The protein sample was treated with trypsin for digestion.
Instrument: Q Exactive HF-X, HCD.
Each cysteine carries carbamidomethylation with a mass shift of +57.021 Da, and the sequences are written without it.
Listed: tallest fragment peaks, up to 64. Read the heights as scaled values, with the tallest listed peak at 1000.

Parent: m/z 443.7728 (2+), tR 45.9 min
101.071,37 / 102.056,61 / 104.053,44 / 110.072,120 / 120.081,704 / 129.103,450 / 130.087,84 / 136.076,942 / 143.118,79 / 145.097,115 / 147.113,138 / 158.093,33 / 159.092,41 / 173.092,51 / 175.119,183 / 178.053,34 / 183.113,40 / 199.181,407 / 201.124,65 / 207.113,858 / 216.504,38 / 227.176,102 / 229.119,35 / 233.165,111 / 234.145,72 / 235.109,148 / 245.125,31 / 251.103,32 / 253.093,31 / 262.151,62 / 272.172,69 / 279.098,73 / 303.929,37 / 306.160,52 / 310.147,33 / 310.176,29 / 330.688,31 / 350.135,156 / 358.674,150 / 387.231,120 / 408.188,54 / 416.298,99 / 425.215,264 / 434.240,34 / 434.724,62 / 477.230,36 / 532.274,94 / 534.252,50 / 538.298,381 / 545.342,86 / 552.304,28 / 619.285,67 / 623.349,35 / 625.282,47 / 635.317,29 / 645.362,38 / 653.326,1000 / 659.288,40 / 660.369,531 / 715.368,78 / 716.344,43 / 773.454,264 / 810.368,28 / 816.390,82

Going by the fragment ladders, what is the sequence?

Precursor neutral mass is 885.531 Da (m/z 443.7728, charge state 2+).

y-ion ladder, read starting at the C-terminus, from H2O plus a proton (19.018):
y1 147.113: +128.095 = K
y3 416.298: +269.185 = tentatively L/I + R, order unknown
y4 545.342: +129.044 = E
y5 660.369: +115.027 = D
y6 773.454: +113.085 = L/I
From the last y ion up to MH+: 113.08 = L/I

Putting the steps together: LLDE<gap 269.185>K. This is not a full sequence. L is written for L/I.

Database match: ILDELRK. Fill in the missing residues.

Gap 269.185 -> LR (269.185)
Its calculated mass is 885.528 Da, and the precursor gives 885.531.

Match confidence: 98%
What each peak is:
- 147.113: y1
- 416.298: y3
- 545.342: y4
- 660.369: y5
- 330.688: y5++
- 773.454: y6
- 387.231: y6++
- 227.176: b2
- 129.103: y1-H2O
- 130.087: y1-NH3
- 199.181: a2
- 102.056: imm E